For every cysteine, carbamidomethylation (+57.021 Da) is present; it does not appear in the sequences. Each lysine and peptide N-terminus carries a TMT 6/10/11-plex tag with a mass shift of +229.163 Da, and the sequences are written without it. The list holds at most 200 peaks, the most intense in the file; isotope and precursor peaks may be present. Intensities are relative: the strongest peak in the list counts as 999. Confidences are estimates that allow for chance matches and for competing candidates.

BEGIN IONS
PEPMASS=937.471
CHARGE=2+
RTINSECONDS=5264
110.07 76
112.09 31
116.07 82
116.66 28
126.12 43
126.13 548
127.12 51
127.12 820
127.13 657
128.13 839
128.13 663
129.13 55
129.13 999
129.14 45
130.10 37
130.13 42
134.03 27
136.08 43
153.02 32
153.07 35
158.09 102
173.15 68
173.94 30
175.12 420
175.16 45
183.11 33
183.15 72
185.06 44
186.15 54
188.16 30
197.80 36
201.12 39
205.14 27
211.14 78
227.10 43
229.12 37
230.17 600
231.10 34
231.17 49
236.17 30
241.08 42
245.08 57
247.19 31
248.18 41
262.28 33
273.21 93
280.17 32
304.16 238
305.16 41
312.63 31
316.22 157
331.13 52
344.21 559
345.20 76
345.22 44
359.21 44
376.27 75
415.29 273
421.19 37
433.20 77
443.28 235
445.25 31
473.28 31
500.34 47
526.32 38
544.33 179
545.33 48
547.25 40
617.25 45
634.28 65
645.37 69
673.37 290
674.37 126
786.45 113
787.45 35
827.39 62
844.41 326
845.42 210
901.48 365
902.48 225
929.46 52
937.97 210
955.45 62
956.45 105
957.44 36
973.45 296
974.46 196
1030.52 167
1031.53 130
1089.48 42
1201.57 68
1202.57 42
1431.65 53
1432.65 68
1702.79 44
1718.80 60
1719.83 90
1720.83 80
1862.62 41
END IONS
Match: NVTELN[+0.9840]EPLSNEER 0.99
PTMs: deamidation on N6
Calculated monoisotopic mass: 1872.9268 Da
Intensity explained: 84%
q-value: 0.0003
Protein match: 14-3-3 protein gamma (YWHAG, P61981)
Protein positions: 29-42
Measured neutral mass: 1872.927 Da
Stretches of unproven order: P8-L9
Fragment assignments: 129.13 -> reporter ion, 128.13 -> reporter ion, 127.12 -> reporter ion, 128.13 -> reporter ion, 127.13 -> reporter ion, 230.17 -> intact tag, 344.21 -> b1, 126.13 -> reporter ion, 175.12 -> y1, 901.48 -> b6, 844.41 -> y7, 973.45 -> y8, 673.37 -> b4, 415.29 -> a2, 304.16 -> y2, 443.28 -> b2, 902.48 -> b6 isotope, 845.42 -> y7 isotope, 974.46 -> y8 isotope, 544.33 -> b3, 1030.52 -> b7, 316.22 -> a1, 1031.53 -> b7 isotope, 674.37 -> b4 isotope, 786.45 -> b5, 158.09 -> y1-17, 211.14 -> internal PL, 433.20 -> y3, 183.15 -> internal PL-28, 645.37 -> a4, 1201.57 -> y10, 1432.65 -> y12 isotope, 634.28 -> y5, 827.39 -> y7-17, 955.45 -> y8-18, 245.08 -> internal N[+0.9840]E, 129.13 -> reporter ion, 1431.65 -> y12, 331.13 -> internal SNE, 127.12 -> reporter ion, 231.17 -> intact tag isotope, 545.33 -> b3 isotope, 617.25 -> y5-17, 129.14 -> reporter ion, 345.22 -> b1 isotope, 126.12 -> reporter ion, 227.10 -> internal EP, 130.13 -> reporter ion, 1202.57 -> y10 isotope, 305.16 -> y2 isotope, 547.25 -> y4, 201.12 -> internal VT, 526.32 -> b3-18, 229.12 -> internal LN[+0.9840], 231.10 -> internal TE, 183.11 -> internal VT-18, 112.09 -> imm(R-17)

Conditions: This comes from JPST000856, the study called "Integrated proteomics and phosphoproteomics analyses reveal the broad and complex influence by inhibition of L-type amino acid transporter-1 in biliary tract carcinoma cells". The sample is from Homo sapiens. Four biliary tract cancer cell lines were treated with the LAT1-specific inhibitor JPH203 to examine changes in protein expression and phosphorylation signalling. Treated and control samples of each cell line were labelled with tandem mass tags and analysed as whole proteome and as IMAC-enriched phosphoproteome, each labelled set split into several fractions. The sample: strain: HuCCT1; material: biliary tract cancer cells; extract: whole proteome. Proteins were subjected to digestion with trypsin. Instrument | Q Exactive.